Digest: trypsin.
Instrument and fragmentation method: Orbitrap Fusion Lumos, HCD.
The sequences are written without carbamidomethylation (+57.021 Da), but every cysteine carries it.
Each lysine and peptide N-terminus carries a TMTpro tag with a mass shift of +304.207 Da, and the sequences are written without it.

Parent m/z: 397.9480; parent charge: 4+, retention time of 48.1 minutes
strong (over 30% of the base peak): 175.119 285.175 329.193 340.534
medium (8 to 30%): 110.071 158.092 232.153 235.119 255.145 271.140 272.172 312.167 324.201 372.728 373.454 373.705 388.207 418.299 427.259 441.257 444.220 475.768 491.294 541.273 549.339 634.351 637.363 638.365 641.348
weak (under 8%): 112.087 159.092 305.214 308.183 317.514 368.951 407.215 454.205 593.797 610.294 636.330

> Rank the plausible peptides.
WRPHS(+79.97)PDGPR (confidence 99%)

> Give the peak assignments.
* 175.119 = y1 +R
* 272.172 = y2 +P
* 329.193 = y3 +G
* 444.220 = y4 +D
* 541.273 = y5 +P
* 271.140 = y5++
* 491.294 = b1 +W
* 324.201 = b2++ +R
* 372.728 = b3++ +P
* 441.257 = b4++ +H
* 158.092 = y1-NH3
* 255.145 = y2-NH3
* 312.167 = y3-NH3
* 610.294 = y6-H3PO4
* 475.768 = b5-H3PO4++
* 373.454 = precursor-H3PO4++++
* 235.119 = int(PH)
* 110.071 = Imm-H
* 112.087 = Imm-R-NH3
* 159.092 = Imm-W
* 305.214 = intact tag
* 373.705 = precursor-H3PO4++++ M+1

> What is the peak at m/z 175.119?
m/z 175.119 represents y1, namely the last residue (R), charge 1+.

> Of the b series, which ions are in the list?
b1, b2, b3 and b4.

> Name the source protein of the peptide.
GRB10-interacting GYF protein 2 (Gigyf2, Q6Y7W8), residues 233 to 242.